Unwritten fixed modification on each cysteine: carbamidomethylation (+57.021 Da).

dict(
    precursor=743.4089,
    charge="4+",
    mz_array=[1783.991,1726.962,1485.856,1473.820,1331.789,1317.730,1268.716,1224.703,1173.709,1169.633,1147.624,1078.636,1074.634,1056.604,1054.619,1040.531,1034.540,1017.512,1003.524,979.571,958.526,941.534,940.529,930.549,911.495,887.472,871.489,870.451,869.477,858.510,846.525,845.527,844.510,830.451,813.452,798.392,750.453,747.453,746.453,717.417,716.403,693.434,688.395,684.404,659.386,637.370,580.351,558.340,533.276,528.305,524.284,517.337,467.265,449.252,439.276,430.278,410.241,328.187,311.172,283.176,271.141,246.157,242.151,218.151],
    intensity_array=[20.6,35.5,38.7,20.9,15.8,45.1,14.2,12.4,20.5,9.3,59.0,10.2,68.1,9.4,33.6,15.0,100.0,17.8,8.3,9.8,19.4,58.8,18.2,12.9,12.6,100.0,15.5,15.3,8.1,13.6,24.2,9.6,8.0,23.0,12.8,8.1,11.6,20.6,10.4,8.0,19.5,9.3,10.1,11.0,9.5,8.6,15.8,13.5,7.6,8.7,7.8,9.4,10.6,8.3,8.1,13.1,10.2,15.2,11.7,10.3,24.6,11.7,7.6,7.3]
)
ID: GNVASIGYGLAAIGPGVGVGIIFGNGTQALAR
Probability correct: 90%
Competing matches: none close
Mods: none
Precursor mass error: -0.7 ppm
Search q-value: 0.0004
Protein match: ATP synthase subunit c (atpE, A0ABY3Z047)
Fragment ions: 246.157: y2+, 430.278: y4+, 558.340: y5+, 659.386: y6+, 716.403: y7+, 830.451: y8+, 887.472: y9+, 1034.540: y10+, 1147.624: y11+, 1317.730: y13+, 1473.820: y15+, 1726.962: y18+, 1783.991: y19+, 271.141: b3+, 1003.524: b11+, 870.451: y9-NH3+, 1017.512: y10-NH3+, 940.529: y20-NH3++, 524.284: b6-H2O+, 1169.633: b13-H2O+, 242.151: int. GLA, 311.172: int. GPGV, 410.241: int. PGVGV, 467.265: int. PGVGVG

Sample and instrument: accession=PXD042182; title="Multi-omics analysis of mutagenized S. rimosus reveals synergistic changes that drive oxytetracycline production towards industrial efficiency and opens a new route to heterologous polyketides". Origin (species): Streptomyces rimosus subsp. rimosus. Protease for the digest: trypsin. Which instrument? Q Exactive HF. Note that fragments of known charge are reported as if singly charged.